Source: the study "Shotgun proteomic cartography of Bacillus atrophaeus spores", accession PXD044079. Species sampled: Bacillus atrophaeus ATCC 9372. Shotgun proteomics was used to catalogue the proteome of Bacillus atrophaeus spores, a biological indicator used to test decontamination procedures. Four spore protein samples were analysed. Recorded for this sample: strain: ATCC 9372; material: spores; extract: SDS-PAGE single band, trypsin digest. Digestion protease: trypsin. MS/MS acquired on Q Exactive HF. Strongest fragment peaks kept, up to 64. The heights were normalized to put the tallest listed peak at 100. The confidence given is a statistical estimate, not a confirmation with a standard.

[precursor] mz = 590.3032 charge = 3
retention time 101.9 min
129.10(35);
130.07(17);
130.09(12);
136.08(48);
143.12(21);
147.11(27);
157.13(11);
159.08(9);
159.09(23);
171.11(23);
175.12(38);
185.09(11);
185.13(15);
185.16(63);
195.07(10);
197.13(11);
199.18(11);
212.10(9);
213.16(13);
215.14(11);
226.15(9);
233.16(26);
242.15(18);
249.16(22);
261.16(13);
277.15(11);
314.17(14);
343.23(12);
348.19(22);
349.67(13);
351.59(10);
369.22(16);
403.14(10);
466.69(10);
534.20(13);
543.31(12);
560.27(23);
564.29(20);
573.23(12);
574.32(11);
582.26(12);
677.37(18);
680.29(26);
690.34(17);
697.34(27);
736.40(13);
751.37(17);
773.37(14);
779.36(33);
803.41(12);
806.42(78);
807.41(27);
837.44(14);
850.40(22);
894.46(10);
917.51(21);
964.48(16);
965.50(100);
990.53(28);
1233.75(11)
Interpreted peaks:
147.11 y1+ +K
680.29 y6+
779.36 y7+ +V
850.40 y8+ +A
564.29 b4+
677.37 b5+ +I
806.42 b6+ +E
990.53 b8+ +LA
129.10 y1-H2O+
130.09 y1-NH3+
242.15 int. AVA
314.17 int. ELA
403.14 int. ASDE
136.08 Imm-Y
Potential peptides:
#1 RFPYIELAVASDEMK: almost certain
Elemental formula: C80H125N19O24S
Cleavages seen: 7 of 14
Source protein: Cytochrome P450 of bacillaene metabolism (BATR1942_06420, A0ABN3ZBQ5)
Position in protein: 372-386
Protein's organism: Bacillus atrophaeus
Neutral mass: 1767.888 Da
Order taken from the database: R1-Y4, A10-M14